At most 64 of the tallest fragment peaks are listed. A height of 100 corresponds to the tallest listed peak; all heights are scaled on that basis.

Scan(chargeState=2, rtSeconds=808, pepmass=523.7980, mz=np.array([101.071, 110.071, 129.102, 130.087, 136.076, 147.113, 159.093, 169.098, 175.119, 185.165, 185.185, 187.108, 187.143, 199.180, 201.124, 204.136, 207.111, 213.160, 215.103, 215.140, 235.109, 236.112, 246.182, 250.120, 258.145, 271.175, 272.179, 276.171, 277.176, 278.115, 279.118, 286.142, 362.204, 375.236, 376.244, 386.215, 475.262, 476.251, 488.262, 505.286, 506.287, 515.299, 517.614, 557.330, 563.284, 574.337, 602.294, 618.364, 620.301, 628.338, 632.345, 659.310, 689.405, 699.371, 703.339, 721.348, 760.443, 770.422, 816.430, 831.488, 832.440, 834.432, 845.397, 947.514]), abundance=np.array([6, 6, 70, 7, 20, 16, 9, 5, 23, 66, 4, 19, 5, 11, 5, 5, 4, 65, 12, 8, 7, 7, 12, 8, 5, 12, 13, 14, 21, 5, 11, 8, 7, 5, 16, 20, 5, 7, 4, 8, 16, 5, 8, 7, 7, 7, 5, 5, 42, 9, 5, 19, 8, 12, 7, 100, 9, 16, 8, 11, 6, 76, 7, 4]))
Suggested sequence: VLITGSNGTGK (0.99)
Elemental formula: C44H79N13O16
Theoretical neutral mass: 1045.5768 Da
Mass error: +4.5 ppm
Intensity explained: 55%
Taxon: Cellulophaga lytica
Residues whose order the peaks leave open: G8-T9
Annotation: 721.348: y8 | 834.432: y9 | 129.102: y1-H2O | 185.165: a2 | 213.160: b2 | 620.301: y7 | 187.108: y2-NH3 | 147.113: y1 | 816.430: y9-H2O | 215.140: internal IT | 130.087: y1-NH3 | 703.339: y8-H2O | 563.284: y6 | 362.204: y4 | 476.251: y5 | 187.143: internal IT-CO | 204.136: y2 | 602.294: y7-H2O | 947.514: y10

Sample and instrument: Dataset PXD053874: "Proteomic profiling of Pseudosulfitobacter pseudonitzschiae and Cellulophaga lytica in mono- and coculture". Organisms in this study: Cellulophaga lytica and Pseudosulfitobacter pseudonitzschiae. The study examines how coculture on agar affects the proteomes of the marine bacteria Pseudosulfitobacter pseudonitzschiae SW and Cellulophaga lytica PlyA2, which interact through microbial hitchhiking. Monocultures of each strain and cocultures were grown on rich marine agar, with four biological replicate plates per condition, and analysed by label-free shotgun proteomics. The proteins underwent trypsin digestion. Acquisition: HCD on Orbitrap Exploris 480.